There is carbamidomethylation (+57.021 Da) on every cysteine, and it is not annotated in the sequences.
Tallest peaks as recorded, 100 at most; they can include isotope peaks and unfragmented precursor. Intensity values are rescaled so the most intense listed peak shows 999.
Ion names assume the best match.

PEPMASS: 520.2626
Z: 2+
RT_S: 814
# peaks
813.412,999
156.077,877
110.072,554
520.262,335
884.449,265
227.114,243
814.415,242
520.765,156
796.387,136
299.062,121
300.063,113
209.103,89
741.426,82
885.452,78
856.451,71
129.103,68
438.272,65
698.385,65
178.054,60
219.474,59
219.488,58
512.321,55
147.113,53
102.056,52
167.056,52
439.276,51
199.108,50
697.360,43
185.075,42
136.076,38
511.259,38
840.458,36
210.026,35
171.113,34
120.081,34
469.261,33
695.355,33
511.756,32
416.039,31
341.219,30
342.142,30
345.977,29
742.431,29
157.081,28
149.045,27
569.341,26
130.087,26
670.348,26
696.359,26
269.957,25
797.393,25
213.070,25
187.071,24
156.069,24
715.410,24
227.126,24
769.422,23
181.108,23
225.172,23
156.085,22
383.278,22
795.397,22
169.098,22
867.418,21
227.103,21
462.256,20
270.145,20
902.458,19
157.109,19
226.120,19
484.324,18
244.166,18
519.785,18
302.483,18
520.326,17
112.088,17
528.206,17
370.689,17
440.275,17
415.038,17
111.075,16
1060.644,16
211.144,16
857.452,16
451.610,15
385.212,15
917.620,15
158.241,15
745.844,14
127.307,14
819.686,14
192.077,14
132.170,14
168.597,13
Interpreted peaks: {"156.077": "y1", "227.114": "y2", "342.142": "y3", "528.206": "y5", "383.278": "b3", "512.321": "b4", "569.341": "b5", "698.385": "b6", "813.412": "b7", "884.449": "b8", "209.103": "y2-H2O", "795.397": "b7-H2O", "796.387": "b7-NH3", "867.418": "b8-NH3", "484.324": "a4", "856.451": "a8", "511.259": "p-H2O^2", "520.262": "p^2", "187.071": "internal EG", "102.056": "imm. E", "110.072": "imm. H", "112.088": "imm. R-NH3", "111.075": "imm. H+i", "157.081": "y1+i", "511.756": "p-H2O^2+i", "520.765": "p^2+i", "797.393": "b7-NH3+i", "814.415": "b7+i", "857.452": "a8+i", "885.452": "b8+i"}
Best candidate: RLLEGEDAH
Confidence in the match: 0.99
Close rivals: nothing close
Calculated monoisotopic mass: 1038.5094 Da
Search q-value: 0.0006
Measured neutral mass: 1038.511 Da
Peptide ends: one end was not made by the enzyme
Residues whose order the peaks leave open: R1-L3

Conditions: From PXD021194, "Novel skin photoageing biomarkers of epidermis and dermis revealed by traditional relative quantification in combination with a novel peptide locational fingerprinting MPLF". The sample comes from Homo sapiens. Epidermis and dermis were separated with EDTA and homogenised in 8 M urea, digested with trypsin SMART beads, reduced, alkylated, extracted with ethyl acetate and desalted on R3 resin; CSH C18 nanoLC, Q Exactive HF, data-dependent acquisition. Conditions of this sample: material: skin epidermis. The sample was digested using trypsin. For these spectra the fragmentation method was HCD.